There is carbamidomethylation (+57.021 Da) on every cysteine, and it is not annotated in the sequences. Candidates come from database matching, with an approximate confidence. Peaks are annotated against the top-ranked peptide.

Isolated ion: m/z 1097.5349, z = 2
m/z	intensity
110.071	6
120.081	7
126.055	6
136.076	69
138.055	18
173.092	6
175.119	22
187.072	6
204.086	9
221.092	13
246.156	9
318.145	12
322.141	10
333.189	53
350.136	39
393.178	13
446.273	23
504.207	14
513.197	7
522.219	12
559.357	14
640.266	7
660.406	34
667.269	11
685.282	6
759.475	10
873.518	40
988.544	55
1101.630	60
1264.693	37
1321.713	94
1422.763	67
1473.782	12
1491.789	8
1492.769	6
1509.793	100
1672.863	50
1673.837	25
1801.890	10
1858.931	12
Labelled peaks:
ion	m/z
y1 +R	175.119
y2 +A	246.156
y3 +S	333.189
y4 +I	446.273
y5 +L	559.357
y6 +T	660.406
y7 +V	759.475
y8 +N	873.518
y9 +D	988.544
y10 +I	1101.630
y11 +Y	1264.693
y12 +G	1321.713
y13 +T	1422.763
y14 +S	1509.793
y15 +Y	1672.863
y16 +E	1801.890
y17 +G	1858.931
b2 +AT	173.092
b4 +YG	393.178
b5 +E	522.219
b6 +Y	685.282
y14-H2O	1491.789
y14-NH3	1492.769
b3-H2O	318.145
b5-H2O	504.207
b6-H2O	667.269
GE internal	187.072
YG internal	221.092
TYG internal	322.141
YGE internal	350.136
YGEY internal	513.197
imm(Y)	136.076
ID: ATYGEYSTGYIDNVTLISAR 0.99
Mass error: -1.7 ppm
Bonds covered: 18 of 19
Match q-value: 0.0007
From protein: Laminin subunit gamma-2 (LAMC2, Q13753)
Protein positions: 350-369
Species: Homo sapiens
Measured neutral mass: 2193.055 Da
Residues the ladder does not order: A1-T2

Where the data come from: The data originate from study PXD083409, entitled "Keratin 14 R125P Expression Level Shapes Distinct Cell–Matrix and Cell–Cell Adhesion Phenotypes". The biological material was derived from Homo sapiens. The sample: material: integrin adhesion complexes from keratinocytes; time: 72 h culture; extract: DTBP-crosslinked integrin adhesion complex isolation, in-gel trypsin digestion. Digestion of the proteins employed trypsin. Data acquired on Q Exactive HF.